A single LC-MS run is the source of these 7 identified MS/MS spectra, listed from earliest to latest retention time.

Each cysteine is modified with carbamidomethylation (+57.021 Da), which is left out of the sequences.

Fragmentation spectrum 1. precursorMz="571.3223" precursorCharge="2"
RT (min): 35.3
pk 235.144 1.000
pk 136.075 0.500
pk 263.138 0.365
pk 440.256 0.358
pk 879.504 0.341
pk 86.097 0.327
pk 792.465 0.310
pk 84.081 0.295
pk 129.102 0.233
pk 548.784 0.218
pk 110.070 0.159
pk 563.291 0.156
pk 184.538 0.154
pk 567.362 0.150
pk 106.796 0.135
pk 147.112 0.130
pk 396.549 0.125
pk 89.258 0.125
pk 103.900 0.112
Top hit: YVSPQHIVAK
Confidence: 90%
PTMs: none | Formula: C53H84N14O14 | From protein: Sporulation protein (BATR1942_10985, A0ABM5LZ49) | Location: 186-195 | Measured neutral mass: 1140.630 Da
Matched peaks: imm(K-NH3) 84.081; imm(L/I) 86.097; imm(H) 110.070; y1-H2O 129.102; imm(Y) 136.075; y1 147.112; a2 235.144; b2 263.138; y8(2+) 440.256; y5 567.362; y7 792.465; y8 879.504

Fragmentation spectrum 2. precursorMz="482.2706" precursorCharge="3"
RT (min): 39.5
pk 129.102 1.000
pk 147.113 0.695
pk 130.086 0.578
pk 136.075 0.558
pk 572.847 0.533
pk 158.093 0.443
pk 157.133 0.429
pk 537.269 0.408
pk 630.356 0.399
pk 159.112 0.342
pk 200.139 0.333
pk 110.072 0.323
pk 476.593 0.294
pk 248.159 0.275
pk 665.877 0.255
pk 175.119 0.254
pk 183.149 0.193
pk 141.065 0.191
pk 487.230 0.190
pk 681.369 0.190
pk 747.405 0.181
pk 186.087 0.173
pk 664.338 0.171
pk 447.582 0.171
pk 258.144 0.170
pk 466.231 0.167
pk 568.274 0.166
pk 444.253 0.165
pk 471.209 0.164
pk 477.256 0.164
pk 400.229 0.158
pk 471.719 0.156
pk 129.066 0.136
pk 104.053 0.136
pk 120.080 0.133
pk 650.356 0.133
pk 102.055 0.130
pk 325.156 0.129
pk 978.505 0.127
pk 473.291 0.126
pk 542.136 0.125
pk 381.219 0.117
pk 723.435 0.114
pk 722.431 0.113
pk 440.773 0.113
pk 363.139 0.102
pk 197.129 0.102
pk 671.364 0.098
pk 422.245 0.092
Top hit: NADKRLPIASMTK
Confidence: 99%
PTMs: none | Formula: C61H109N19O19S | From protein: serine-type D-Ala-D-Ala carboxypeptidase (BATR1942_18660, A0ABM5M3G3) | Location: 58-70 | Measured neutral mass: 1443.790 Da
Matched peaks: imm(M) 104.053; y1-H2O 129.102; y1-NH3 130.086; y1 147.113; a2 158.093; b2 186.087; y2 248.159; internal DKR 400.229; y12(3+) 444.253; y4 466.231; parent-NH3(3+) 476.593; y5 537.269; y10(2+) 572.847; y11(2+) 630.356; y6 650.356; y12(2+) 665.877; b6-NH3 681.369; y7 747.405

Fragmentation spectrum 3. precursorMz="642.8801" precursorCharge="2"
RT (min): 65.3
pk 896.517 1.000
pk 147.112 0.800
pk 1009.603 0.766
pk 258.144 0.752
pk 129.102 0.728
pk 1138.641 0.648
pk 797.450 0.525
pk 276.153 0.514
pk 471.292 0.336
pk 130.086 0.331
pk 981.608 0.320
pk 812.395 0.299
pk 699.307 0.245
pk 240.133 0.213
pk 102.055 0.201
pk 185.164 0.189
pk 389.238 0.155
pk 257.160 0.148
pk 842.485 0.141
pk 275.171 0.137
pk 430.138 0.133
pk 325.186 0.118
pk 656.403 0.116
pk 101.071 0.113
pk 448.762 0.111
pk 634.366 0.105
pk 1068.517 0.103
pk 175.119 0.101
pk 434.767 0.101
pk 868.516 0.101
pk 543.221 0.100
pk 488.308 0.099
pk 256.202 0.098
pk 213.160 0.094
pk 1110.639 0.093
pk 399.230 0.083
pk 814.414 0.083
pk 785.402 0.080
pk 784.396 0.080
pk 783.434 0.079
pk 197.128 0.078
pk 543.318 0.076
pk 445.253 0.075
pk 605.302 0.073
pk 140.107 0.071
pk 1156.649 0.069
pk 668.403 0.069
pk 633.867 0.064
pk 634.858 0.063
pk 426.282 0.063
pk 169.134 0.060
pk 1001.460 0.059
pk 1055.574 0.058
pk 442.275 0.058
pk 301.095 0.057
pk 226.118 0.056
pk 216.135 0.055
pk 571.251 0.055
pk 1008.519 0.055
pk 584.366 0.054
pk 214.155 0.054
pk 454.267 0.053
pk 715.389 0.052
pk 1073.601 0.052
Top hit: LVGRIEEVIEK
Confidence: 99%
PTMs: none | Formula: C57H101N15O18 | From protein: ATP synthase subunit beta (atpD, A0ABM5M1Y4) | Location: 455-465 | Measured neutral mass: 1283.746 Da
Matched peaks: imm(E) 102.055; y1-H2O 129.102; y1-NH3 130.086; y1 147.112; a2 185.164; b2 213.160; y2-H2O 258.144; y2 276.153; y3 389.238; b7(2+) 399.230; b4 426.282; b8(2+) 448.762; y4 488.308; parent-H2O(2+) 633.867; parent-NH3(2+) 634.366; b6 668.403; b7 797.450; b8 896.517; a9 981.608; b9 1009.603; y9-NH3 1055.574; b10 1138.641

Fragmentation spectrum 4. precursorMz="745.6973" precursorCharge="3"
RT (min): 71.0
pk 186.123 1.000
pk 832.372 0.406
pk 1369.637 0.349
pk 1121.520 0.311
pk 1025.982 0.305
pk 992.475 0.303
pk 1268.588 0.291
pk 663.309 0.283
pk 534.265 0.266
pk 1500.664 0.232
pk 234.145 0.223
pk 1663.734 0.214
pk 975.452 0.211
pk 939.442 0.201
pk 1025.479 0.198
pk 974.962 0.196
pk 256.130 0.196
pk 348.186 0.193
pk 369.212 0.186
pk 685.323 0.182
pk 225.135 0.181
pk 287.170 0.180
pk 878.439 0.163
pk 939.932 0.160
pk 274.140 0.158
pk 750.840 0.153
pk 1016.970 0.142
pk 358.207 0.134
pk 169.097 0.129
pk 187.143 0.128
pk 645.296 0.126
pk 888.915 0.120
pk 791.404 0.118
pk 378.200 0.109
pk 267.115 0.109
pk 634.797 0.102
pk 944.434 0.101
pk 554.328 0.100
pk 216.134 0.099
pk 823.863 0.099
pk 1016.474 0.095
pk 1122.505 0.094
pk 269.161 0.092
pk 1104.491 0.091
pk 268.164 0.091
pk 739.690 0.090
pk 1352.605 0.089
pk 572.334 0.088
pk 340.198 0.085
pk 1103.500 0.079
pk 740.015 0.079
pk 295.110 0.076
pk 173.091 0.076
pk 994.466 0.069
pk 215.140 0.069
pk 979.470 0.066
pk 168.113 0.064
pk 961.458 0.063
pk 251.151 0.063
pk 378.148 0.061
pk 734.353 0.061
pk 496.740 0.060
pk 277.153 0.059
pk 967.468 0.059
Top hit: GKTATIYMTFENSKEWNSK
Confidence: 99%
PTMs: none | Formula: C99H151N25O32S | From protein: Spore coat protein GerQ (BATR1942_16855, A0ABM5M289) | Location: 110-128 | Measured neutral mass: 2234.070 Da
Matched peaks: b2-H2O 168.113; b2-NH3 169.097; internal TA 173.091; b2 186.123; internal TI-CO 187.143; internal TI 215.140; y2-H2O 216.134; y2 234.145; internal TAT-H2O 256.130; internal YM-CO 267.115; b3-H2O 269.161; internal TAT 274.140; internal IY 277.153; b3 287.170; internal YM 295.110; b4-H2O 340.198; y3 348.186; b4 358.207; internal TIY 378.200; y8(2+) 496.740; y4 534.265; b6-H2O 554.328; b6 572.334; y10(2+) 634.797; y5-H2O 645.296; y5 663.309; y11(2+) 685.323; parent-H2O(3+) 739.690; parent-NH3(3+) 740.015; y12(2+) 750.840; y6 791.404; y13-NH3(2+) 823.863; y13(2+) 832.372; y7 878.439; y14(2+) 888.915; y15(2+) 939.442; y16(2+) 974.962; y8-NH3 975.452; y8 992.475; y17-H2O(2+) 1016.474; y17-NH3(2+) 1016.970; y17(2+) 1025.479; y17(2+) isotope 1025.982; y9-H2O 1103.500; y9-NH3 1104.491; y9 1121.520; y10 1268.588; y11-NH3 1352.605; y11 1369.637; y12 1500.664; y13 1663.734

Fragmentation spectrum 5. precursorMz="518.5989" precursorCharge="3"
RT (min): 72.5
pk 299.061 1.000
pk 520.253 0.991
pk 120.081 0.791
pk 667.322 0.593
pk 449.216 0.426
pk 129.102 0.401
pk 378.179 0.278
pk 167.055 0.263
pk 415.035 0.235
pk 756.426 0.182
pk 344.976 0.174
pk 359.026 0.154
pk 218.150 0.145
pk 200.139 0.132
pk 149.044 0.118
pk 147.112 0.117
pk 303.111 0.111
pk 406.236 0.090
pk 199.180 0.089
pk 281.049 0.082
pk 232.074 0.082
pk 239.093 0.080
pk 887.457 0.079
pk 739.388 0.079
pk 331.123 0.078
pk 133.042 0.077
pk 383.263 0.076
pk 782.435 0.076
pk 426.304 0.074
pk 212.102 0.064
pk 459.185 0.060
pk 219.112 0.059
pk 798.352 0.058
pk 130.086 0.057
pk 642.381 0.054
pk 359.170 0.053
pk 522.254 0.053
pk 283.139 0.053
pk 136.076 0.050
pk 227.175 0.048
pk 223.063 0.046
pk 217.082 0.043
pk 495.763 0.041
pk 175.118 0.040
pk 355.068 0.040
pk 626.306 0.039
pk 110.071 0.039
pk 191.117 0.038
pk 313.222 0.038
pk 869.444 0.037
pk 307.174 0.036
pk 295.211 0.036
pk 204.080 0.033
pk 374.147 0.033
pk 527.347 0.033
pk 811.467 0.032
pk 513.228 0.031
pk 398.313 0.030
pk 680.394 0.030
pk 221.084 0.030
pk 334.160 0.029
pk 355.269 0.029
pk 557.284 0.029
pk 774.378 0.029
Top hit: AKLITDNMFAACAK
Confidence: 99%
PTMs: only the fixed ones | Formula: C67H112N18O20S2 | From protein: Malate dehydrogenase (BATR1942_12745, A0ABM5M063) | Location: 484-497 | Measured neutral mass: 1552.775 Da
Matched peaks: imm(F) 120.081; y1-H2O 129.102; y1-NH3 130.086; imm(C(cam)) 133.042; y1 147.112; internal FA-CO 191.117; internal LI-CO 199.180; b2 200.139; internal AC-CO 204.080; internal TD 217.082; y2 218.150; internal FA 219.112; internal LI 227.175; internal AC 232.074; b3-H2O 295.211; internal AAC 303.111; b3 313.222; internal TDN 331.123; y6(2+) 334.160; internal KLI 355.269; internal AACA 374.147; y3 378.179; a4 398.313; b4 426.304; y4 449.216; y5 520.253; b5 527.347; b6 642.381; y6 667.322; b7-NH3 739.388; b7 756.426; y7 798.352; b8-H2O 869.444; b8 887.457

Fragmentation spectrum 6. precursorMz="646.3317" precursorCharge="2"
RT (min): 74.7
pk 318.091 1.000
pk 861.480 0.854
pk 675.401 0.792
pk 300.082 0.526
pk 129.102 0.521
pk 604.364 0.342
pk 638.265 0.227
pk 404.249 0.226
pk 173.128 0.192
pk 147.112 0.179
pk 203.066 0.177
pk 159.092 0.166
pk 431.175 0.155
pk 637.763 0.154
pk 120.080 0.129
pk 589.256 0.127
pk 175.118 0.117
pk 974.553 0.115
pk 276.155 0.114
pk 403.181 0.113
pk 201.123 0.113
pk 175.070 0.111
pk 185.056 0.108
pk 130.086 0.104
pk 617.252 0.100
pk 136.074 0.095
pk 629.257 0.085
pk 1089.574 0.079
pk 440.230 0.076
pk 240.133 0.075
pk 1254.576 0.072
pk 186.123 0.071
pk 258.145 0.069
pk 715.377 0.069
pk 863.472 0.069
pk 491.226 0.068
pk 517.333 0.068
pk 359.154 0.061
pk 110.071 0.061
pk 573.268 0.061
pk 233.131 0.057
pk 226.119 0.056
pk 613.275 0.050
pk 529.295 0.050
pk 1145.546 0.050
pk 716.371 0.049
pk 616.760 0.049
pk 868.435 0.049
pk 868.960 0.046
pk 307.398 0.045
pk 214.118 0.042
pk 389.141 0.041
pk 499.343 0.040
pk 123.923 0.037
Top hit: DSDLWASIKEK
Confidence: 99%
PTMs: none | Formula: C57H90N14O20 | From protein: Cystine ABC transporter (Substrate-binding lipoprotein) (BATR1942_20480, A0ABM5M4V6) | Location: 34-44 | Measured neutral mass: 1290.649 Da
Matched peaks: y1-H2O 129.102; y1-NH3 130.086; y1 147.112; imm(W) 159.092; internal SI-CO 173.128; a2 175.070; b2-H2O 185.056; internal SI 201.123; b2 203.066; y2-H2O 258.145; y2 276.155; b3-H2O 300.082; b3 318.091; a4 403.181; y3 404.249; b4 431.175; y4 517.333; b10(2+) 573.268; a5 589.256; y5 604.364; b5 617.252; y6 675.401; y7 861.480; y8 974.553; b10 1145.546

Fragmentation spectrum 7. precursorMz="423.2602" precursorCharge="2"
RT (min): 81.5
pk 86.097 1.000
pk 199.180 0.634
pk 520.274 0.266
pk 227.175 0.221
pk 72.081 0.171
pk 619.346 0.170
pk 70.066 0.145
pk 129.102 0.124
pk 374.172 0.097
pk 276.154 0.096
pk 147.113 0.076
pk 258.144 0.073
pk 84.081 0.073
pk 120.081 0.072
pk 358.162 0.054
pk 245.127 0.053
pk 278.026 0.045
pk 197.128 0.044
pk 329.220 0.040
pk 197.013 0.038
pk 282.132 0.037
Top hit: LIVPFEK
Confidence: 98%
PTMs: none | Formula: C42H68N8O10 | From protein: YviA (BATR1942_15635, A0ABM5M1G6) | Location: 195-201 | Measured neutral mass: 844.506 Da
Matched peaks: imm(P) 70.066; imm(V) 72.081; imm(K-NH3) 84.081; imm(L/I) 86.097; imm(F) 120.081; y1-H2O 129.102; y1 147.113; internal VP 197.128; a2 199.180; b2 227.175; internal PF 245.127; y2-H2O 258.144; y2 276.154; internal PFE 374.172; y4 520.274; y5 619.346

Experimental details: Sample origin: Bacillus atrophaeus ATCC 9372. Proteins were cut into peptides with trypsin. Data acquired on Q Exactive HF.